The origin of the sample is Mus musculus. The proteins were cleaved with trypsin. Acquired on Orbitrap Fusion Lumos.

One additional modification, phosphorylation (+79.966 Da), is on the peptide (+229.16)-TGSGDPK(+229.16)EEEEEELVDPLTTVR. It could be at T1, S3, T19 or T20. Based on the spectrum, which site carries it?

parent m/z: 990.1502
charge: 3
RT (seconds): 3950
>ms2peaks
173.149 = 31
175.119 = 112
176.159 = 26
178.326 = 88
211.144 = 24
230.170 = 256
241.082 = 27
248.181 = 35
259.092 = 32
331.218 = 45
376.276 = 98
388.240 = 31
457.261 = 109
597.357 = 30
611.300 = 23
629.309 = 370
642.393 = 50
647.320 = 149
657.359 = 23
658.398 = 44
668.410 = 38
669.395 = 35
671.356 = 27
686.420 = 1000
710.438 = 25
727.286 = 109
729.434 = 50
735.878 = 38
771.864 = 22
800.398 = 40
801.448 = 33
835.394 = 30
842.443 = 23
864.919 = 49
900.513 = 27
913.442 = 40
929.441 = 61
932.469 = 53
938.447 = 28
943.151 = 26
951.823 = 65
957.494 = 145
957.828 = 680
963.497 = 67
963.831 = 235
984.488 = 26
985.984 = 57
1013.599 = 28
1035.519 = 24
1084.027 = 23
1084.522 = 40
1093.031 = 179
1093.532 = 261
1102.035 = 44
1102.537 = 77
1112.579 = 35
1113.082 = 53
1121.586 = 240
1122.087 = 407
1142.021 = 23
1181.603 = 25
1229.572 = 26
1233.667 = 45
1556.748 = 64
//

(+229.16)-TGS(+79.97)GDPK(+229.16)EEEEEELVDPLTTVR, modified at S3. Evidence: b1 at 331.218 and b2 at 388.240. Fits S3. Does not fit T1. A fit to y6 at 686.420, b5 at 727.286 and y17++ at 1121.586 is obtained with S3 and not with T19. Fits S3, not T20: y6 at 686.420, b5 at 727.286 and y17++ at 1121.586.

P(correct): 0.99
Peak labels:
* 175.119 = y1
* 686.420 = y6
* 801.448 = y7
* 900.513 = y8
* 1013.599 = y9
* 1121.586 = y17++
* 331.218 = b1
* 388.240 = b2
* 727.286 = b5
* 1181.603 = b7
* 1142.021 = b16++
* 668.410 = y6-H2O
* 669.395 = y6-NH3
* 1112.579 = y17-H2O++
* 1113.082 = y17-NH3++
* 457.261 = b3-H3PO4
* 629.309 = b5-H3PO4
* 671.356 = b9-H3PO4++
* 735.878 = b10-H3PO4++
* 800.398 = b11-H3PO4++
* 864.919 = b12-H3PO4++
* 929.441 = b13-H3PO4++
* 985.984 = b14-H3PO4++
* 1035.519 = b15-H3PO4++
* 1093.031 = b16-H3PO4++
* 957.494 = precursor-H3PO4+++
* 211.144 = int. PL
* 241.082 = int. EE-H2O
* 259.092 = int. EE
* 842.443 = int. PK(+229.16)EEE
* 230.170 = whole tag
* 1093.532 = b16-H3PO4++ 13C
* 1122.087 = y17++ 13C